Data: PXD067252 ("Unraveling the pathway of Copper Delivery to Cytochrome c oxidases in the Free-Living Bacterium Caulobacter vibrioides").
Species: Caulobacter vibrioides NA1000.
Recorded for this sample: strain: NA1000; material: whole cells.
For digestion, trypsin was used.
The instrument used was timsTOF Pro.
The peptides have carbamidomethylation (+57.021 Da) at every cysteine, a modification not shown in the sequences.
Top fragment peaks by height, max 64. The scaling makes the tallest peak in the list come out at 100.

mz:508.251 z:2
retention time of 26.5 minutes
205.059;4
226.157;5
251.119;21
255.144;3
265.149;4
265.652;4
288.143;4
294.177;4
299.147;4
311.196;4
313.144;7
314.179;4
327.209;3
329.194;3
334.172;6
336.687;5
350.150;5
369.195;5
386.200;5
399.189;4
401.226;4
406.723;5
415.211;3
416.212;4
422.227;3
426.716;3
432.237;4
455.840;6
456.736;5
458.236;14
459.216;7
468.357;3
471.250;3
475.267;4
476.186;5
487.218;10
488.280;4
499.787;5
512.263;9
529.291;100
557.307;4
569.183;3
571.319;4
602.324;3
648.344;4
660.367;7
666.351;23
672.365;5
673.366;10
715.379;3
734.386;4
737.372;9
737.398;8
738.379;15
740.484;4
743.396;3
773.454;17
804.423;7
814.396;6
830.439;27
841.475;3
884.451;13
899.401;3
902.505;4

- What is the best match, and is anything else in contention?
  MFAHPAWR
Probability correct: 0.99

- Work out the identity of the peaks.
  y3 = 432.237, y4 = 529.291, y4²⁺ = 265.149, y5 = 666.351, y6 = 737.372, y6²⁺ = 369.195, y7 = 884.451, b3 = 350.150, b4 = 487.218, y3-NH3 = 415.211, y4-NH3 = 512.263, a2 = 251.119, a4 = 459.216